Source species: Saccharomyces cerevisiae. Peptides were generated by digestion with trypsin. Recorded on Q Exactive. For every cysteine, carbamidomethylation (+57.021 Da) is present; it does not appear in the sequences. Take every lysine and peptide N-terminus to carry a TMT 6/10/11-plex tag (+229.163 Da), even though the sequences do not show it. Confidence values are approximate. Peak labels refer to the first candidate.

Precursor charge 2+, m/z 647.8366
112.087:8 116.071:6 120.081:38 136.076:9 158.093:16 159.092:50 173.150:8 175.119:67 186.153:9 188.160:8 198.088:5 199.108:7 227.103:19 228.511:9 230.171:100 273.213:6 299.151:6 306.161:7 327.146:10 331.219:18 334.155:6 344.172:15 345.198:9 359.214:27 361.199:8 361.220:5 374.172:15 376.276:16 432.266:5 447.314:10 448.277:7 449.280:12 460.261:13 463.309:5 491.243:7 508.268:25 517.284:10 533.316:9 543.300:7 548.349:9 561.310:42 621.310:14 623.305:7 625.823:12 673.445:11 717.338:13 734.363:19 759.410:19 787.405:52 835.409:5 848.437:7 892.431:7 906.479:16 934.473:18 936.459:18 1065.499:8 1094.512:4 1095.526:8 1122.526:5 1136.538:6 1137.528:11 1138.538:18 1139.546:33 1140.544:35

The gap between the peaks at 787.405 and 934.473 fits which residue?
With a residue mass of 147.068, phenylalanine (F) matches the gap of 147.068.

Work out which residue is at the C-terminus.
R (arginine).

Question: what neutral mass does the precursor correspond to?
Taking the proton mass 1.00728 off the m/z and then multiplying by 2 gives 1293.659 Da.

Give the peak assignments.
175.119 [y1 +R], 361.199 [y2 +W], 508.268 [y3 +F], 734.363 [y5 +PE], 835.409 [y6 +T], 936.459 [y7 +T], 359.214 [b1 +E], 460.261 [b2 +T], 561.310 [b3 +T], 787.405 [b5 +PE], 934.473 [b6 +F], 158.093 [y1-NH3], 344.172 [y2-NH3], 491.243 [y3-NH3], 717.338 [y5-NH3], 543.300 [b3-H2O], 331.219 [a1], 432.266 [a2], 533.316 [a3], 759.410 [a5], 906.479 [a6], 199.108 [internal-TP], 227.103 [internal-PE], 306.161 [internal-FW-CO], 334.155 [internal-FW], 374.172 [internal-PEF], 112.087 [imm R-NH3], 120.081 [imm F], 159.092 [imm W], 230.171 [cleaved tag]

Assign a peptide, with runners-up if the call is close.
1. ETTPEFWR	0.99

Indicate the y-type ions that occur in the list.
y1, y2, y3, y5, y6 and y7.

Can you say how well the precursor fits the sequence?
A theoretical m/z of 647.8351 puts the error at +2.3 ppm.